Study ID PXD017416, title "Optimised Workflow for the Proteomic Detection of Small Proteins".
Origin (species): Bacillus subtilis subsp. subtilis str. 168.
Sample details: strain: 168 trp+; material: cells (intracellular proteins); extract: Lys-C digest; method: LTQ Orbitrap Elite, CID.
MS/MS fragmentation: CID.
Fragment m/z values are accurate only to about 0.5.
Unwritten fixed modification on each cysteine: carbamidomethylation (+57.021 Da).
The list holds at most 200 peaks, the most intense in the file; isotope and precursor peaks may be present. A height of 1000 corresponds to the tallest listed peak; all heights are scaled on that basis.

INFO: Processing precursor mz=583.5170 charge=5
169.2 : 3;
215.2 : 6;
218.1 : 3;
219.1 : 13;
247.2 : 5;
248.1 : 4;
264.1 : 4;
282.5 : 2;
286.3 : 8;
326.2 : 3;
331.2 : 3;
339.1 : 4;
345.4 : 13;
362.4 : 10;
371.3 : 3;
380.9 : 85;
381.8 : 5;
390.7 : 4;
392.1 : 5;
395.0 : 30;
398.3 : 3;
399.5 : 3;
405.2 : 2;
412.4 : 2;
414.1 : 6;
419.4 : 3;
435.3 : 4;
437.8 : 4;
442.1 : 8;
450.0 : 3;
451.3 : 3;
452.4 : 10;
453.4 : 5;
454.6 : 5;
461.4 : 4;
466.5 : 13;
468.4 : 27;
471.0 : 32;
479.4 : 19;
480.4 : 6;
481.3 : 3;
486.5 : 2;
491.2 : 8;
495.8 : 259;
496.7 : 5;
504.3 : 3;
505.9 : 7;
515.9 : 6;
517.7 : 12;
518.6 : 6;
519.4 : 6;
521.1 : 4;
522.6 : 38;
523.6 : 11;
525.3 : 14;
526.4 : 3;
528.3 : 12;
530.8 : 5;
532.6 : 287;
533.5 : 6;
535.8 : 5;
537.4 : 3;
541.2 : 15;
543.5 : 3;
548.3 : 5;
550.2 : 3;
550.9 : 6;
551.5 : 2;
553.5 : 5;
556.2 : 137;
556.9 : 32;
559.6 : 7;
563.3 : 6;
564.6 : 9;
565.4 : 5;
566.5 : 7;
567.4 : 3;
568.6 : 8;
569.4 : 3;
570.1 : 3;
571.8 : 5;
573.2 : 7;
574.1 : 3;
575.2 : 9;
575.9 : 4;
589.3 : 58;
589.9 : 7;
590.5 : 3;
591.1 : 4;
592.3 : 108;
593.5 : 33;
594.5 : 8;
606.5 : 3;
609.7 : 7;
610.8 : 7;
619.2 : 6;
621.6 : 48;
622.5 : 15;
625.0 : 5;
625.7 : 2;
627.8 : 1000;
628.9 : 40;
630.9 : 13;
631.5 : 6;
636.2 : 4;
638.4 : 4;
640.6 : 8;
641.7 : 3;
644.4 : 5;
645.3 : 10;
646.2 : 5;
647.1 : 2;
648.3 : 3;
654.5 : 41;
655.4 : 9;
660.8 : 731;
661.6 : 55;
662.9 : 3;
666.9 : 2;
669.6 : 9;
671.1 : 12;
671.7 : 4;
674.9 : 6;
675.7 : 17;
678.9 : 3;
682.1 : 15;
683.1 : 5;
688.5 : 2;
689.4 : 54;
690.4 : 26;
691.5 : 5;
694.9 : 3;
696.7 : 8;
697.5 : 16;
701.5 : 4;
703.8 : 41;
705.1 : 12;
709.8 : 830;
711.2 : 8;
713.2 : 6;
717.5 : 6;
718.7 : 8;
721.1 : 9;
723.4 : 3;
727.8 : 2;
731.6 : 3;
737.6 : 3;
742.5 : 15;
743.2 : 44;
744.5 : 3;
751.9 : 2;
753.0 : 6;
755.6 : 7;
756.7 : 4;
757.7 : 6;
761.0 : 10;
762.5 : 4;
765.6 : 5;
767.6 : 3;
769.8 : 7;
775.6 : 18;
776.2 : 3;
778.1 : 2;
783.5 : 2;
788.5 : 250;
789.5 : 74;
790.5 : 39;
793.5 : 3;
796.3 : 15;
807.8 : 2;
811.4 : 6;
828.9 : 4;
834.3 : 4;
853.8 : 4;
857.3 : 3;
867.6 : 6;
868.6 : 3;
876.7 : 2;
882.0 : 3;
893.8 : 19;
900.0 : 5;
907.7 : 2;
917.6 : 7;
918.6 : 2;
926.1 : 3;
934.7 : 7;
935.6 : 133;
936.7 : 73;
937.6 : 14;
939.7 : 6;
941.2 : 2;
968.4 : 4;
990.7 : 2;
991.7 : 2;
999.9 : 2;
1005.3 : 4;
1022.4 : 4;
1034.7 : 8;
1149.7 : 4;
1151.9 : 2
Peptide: [-17.0265]-QETHLPVFVDVTHSTGRRDLLLPTAK (prob. 0.90)
Mods: cyclisation to pyroglutamate on the N-terminus; Elemental formula: C130H209N37O39; Theoretical neutral mass: 2912.5508 Da; Matched intensity: 64%; Cleavages seen: 8 of 25; Source protein: Protein AroA(G) (aroA, P39912); Residues the ladder does not order: Q1-L5, H13-K26
Fragment annotation: 395.0 b_7^2, 468.4 b_8^2, 522.6 y_14^3, 556.2 y_15^3, 589.3 y_16^3, 592.3 b_5, 593.5 b_5 13C, 627.8 y_17^3, 660.8 y_18^3, 689.4 b_6, 690.4 b_6 13C, 709.8 y_19^3, 788.5 b_7, 789.5 b_7 13C, 935.6 b_8, 936.7 b_8 13C